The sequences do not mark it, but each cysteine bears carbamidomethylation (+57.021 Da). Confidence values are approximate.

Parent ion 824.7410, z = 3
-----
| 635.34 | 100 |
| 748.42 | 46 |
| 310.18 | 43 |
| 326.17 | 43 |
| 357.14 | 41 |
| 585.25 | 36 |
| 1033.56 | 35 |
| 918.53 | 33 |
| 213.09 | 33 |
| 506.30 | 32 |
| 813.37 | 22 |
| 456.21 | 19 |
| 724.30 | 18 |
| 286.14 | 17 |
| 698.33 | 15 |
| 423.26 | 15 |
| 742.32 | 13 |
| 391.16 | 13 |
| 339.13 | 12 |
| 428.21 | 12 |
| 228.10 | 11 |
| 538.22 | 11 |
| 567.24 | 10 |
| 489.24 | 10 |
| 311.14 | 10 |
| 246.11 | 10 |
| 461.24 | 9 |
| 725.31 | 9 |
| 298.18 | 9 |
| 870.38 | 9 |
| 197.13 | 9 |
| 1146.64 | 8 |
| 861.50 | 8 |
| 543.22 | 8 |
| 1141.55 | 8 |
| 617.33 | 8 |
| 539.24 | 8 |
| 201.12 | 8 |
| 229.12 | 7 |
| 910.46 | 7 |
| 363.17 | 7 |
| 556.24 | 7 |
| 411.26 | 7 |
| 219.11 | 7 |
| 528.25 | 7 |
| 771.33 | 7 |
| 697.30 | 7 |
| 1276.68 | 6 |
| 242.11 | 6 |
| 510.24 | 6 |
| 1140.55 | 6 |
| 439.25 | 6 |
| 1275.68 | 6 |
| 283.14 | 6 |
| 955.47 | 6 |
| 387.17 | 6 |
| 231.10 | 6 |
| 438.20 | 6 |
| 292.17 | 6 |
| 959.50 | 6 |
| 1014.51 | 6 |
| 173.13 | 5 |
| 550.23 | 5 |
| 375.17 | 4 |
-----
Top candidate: SGTYFWPGSDVEIDGILPDIYK
Conf.: firm
PTMs: none | Chemical formula: C116H166N24O36 | Calculated mass: 2471.1897 Da | Matched intensity: 70% | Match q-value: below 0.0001 | Organism: Mus musculus | Stretches of unproven order: S1-T3, Y4-F5, P7-V11, P18-D19, Y21-K22
Fragment matches: 310.18: y2 | 423.26: y3 | 635.34: y5 | 748.42: y6 | 861.50: y7 | 918.53: y8 | 1033.56: y9 | 1146.64: y10 | 1275.68: y11 | 246.11: b3 | 556.24: b5 | 742.32: b6 | 292.17: y2-H2O | 617.33: y5-H2O | 228.10: b3-H2O | 391.16: b4-H2O | 538.22: b5-H2O | 724.30: b6-H2O | 528.25: a5 | 201.12: internal VE-CO | 213.09: internal PD | 229.12: internal VE | 242.11: internal PGS | 283.14: internal YF-CO | 286.14: internal IDG | 311.14: internal YF | 326.17: internal LPD | 357.14: internal PGSD | 439.25: internal ILPD | 456.21: internal PGSDV | 489.24: internal PDIY | 585.25: internal PGSDVE | 1276.68: y11 isotope

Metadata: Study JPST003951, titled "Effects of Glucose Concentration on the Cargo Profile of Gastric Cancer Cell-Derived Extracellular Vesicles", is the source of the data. Species of origin: Mus musculus. The sample: strain: GAN-KP gastric cancer cells; material: extracellular vesicles from conditioned medium. The proteins underwent trypsin digestion. Instrument used: Q Exactive.